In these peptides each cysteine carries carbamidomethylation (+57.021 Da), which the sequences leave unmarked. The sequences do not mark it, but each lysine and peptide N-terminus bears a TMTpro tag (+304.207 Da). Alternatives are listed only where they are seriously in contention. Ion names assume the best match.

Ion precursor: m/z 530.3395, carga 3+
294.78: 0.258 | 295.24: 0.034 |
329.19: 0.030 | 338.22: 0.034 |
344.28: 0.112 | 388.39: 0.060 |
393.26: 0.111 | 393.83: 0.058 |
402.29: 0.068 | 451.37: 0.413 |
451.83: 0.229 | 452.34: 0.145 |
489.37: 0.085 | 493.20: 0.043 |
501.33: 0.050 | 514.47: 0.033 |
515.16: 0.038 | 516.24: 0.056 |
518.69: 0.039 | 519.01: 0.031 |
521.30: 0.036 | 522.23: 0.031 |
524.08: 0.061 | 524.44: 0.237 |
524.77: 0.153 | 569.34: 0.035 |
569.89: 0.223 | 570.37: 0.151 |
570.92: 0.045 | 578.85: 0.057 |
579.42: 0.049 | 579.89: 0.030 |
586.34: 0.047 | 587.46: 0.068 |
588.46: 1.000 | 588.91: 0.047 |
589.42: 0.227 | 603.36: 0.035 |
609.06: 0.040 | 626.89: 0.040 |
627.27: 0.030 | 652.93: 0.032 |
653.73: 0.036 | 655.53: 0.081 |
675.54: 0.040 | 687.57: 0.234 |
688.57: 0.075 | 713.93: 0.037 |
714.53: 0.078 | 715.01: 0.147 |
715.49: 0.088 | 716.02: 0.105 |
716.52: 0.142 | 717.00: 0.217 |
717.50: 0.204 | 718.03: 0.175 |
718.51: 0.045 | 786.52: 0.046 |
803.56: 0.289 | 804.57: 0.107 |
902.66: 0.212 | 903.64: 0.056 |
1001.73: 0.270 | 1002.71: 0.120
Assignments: 451.37 = y1+; 687.57 = y3+; 344.28 = y3++; 489.37 = b2+; 675.54 = b4+; 803.56 = b5+; 402.29 = b5++; 902.66 = b6+; 451.83 = b6++; 569.89 = b8++; 294.78 = y2++ or b3++; 588.46 = y2+ or b3+; 1001.73 = y6+ or b7+; 524.44 = precursor-H2O+++; 688.57 = y3+ isotope; 804.57 = b5+ isotope; 903.64 = b6+ isotope
Peptide: LAVSQVVHK 0.99
Mods: only the fixed ones; Molecular formula: C60[13C]14H127N15[15N]4O18; Precursor mass error: +0.6 ppm; Intensity explained: 53%; Bonds covered: 5 of 8; Measured neutral mass: 1587.997 Da; Peptide ends: one end was not made by the enzyme; Stretches of unproven order: L1-A2, V3-S4, V7-H8

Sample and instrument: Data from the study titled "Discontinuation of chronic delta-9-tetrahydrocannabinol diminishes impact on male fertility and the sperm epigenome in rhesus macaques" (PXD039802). This one is from Macaca mulatta. Recorded for this sample: run type: fraction series; material: seminal fluid; mixed conditions: pre-THC, moderate THC, heavy THC and post-discontinuation samples plus pooled reference. Protease used: trypsin. Data were collected on Orbitrap Fusion. Fragment m/z values are accurate only to about 0.5.